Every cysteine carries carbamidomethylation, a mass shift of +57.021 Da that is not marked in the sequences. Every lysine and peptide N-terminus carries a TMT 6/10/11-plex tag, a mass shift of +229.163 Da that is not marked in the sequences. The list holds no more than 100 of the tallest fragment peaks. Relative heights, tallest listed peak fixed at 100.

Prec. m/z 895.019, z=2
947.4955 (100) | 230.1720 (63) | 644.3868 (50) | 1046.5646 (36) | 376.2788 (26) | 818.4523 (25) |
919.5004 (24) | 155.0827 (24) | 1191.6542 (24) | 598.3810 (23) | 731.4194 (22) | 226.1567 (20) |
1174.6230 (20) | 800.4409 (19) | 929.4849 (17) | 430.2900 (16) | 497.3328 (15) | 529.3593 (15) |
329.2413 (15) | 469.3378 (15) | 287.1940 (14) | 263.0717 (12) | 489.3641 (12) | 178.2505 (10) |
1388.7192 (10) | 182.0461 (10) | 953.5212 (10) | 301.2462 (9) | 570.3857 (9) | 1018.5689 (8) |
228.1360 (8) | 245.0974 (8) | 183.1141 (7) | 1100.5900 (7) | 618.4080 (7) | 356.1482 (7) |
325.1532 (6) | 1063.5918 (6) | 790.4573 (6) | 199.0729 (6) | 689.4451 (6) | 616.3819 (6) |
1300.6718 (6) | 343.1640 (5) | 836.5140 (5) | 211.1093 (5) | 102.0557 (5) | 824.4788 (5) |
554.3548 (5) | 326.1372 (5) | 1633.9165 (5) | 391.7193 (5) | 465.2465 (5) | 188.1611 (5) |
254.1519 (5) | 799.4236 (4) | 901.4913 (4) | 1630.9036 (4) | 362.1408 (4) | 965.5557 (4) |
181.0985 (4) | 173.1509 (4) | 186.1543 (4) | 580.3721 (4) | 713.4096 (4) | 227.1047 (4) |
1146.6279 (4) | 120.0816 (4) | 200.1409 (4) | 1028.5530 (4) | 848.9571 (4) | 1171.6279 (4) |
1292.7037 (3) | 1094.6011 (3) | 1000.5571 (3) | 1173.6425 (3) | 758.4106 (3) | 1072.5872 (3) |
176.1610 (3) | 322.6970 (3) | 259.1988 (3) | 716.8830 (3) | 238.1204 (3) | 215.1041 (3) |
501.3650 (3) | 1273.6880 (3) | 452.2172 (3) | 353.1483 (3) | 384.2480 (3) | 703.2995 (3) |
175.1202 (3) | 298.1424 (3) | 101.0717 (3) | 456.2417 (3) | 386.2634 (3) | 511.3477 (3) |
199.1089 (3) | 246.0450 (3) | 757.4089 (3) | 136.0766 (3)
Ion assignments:
376.28  y1 +K
489.36  y2 +I
618.41  y3 +E
689.45  y4 +A
836.51  y5 +F
965.56  y6 +E
1094.60  y7 +E
1191.65  y8 +P
1292.70  y9 +T
287.19  b1 +G
384.25  b2 +P
497.33  b3 +L
598.38  b4 +T
824.48  b6 +PE
953.52  b7 +E
1100.59  b8 +F
1171.63  b9 +A
1300.67  b10 +E
1173.64  y8-H2O
1174.62  y8-NH3
580.37  b4-H2O
259.20  a1
469.34  a3
570.39  a4
356.15  int PEE
703.30  int PEEFAE
102.06  immonium E
120.08  immonium F
230.17  intact tag
Candidates:
- GPLTPEEFAEIK: 0.99
Mods: only the fixed ones
Monoisotopic mass: 1788.0075 Da
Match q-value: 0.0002
Precursor neutral mass: 1788.023 Da

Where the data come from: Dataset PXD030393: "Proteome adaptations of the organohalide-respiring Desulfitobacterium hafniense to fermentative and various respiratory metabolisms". Sampled organism(s): Desulfitobacterium hafniense DCB-2. Sample conditions: strain: DCB-2; material: cells; extract: OFF-Gel peptide fraction; fraction: 01. Cleaved with trypsin. MS instrument: Orbitrap Fusion Lumos | fragmentation: HCD.